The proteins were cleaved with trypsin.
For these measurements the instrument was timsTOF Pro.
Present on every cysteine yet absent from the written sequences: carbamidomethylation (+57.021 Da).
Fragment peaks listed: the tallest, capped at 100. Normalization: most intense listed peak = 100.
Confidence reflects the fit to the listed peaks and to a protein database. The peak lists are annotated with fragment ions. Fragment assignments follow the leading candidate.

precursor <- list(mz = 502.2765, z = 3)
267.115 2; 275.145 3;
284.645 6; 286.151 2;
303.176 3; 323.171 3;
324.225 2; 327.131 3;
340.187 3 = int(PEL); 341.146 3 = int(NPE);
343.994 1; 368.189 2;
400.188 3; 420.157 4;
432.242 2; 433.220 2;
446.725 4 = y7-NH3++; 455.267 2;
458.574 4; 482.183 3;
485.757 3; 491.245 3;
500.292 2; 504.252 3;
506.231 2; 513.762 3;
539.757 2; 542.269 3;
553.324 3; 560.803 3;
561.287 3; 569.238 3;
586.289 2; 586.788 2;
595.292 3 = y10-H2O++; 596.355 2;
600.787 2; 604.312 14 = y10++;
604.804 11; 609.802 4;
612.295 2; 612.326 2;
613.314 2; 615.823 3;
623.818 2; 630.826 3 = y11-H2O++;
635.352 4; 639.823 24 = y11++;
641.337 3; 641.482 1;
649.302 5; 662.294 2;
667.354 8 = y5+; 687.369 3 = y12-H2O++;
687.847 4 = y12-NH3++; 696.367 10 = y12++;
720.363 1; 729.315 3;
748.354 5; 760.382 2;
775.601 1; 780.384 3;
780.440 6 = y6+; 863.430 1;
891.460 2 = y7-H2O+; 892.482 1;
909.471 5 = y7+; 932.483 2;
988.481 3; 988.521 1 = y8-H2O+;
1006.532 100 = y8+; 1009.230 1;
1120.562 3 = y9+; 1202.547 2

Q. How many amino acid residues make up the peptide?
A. 13 residues in total.

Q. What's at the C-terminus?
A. R (arginine).

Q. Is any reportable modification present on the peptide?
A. Nope.

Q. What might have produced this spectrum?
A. LLASNPELYSNKR
Reliability: 0.99
Also possible: n/a

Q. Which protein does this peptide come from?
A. Probable alpha-L-glutamate ligase (BKM63_13875, A0A1J7BSM1), residues 167 to 179; it is shared, with other genes numbering 1.

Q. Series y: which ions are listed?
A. y5, y6, y7, y8, y9, y10, y11 and y12.

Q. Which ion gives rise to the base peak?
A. The ion y8+ gives the peak at m/z 1006.532; it corresponds to the last 8 residues (PELYSNKR), charge 1+.